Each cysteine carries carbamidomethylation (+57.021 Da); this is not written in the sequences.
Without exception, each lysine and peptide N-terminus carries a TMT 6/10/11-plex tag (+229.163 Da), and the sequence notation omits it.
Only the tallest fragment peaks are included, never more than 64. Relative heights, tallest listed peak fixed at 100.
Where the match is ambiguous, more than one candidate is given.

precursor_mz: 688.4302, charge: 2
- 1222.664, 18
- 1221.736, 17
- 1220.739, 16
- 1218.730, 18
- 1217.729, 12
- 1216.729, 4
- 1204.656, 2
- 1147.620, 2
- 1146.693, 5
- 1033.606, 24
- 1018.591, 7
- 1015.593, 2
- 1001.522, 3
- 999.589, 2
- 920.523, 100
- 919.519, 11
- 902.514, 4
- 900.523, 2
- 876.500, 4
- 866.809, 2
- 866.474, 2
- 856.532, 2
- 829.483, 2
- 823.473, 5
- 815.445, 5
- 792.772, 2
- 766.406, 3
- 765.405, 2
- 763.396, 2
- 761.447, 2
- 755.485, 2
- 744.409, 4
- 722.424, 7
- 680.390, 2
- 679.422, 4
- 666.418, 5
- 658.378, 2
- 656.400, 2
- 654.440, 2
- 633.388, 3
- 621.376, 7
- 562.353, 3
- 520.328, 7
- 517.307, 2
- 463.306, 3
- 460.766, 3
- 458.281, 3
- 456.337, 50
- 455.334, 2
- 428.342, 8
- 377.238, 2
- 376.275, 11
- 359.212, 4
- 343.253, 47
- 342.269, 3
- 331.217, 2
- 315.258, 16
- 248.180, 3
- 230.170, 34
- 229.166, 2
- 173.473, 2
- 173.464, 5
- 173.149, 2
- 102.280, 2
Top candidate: IIPTTTGSK - firm, 99%
Monoisotopic mass: 1374.8488 Da | Error: -2.2 ppm | Share of listed intensity explained: 64% | Source protein: Prohibitin (CTHT_0063420, G0SEE1) | Residues: 75-83 | Protein's organism: Chaetomium thermophilum | Neutral mass: 1374.846 Da
Fragment matches: 230.170 (tag ion); 315.258 (a1); 343.253 (b1); 376.275 (y1); 428.342 (a2); 456.337 (b2); 460.766 (y7^2); 463.306 (y2); 517.307 (y8^2); 520.328 (y3); 621.376 (y4); 654.440 (b4); 679.422 (precursor-H2O^2); 722.424 (y5); 755.485 (b5); 823.473 (y6); 856.532 (b6); 902.514 (y7-H2O); 920.523 (y7); 1015.593 (y8-H2O); 1033.606 (y8)

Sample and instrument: The sample was prepared from Thermochaetoides thermophila. Conditions of this sample: strain: CGMCC 3.17990; material: mycelium; medium: CCM medium; time: 3 days growth; temperature: 30, 50 and 55 °C mixed in one TMT set; fraction: 5. The digestion used trypsin. Instrument: Q Exactive Plus, HCD.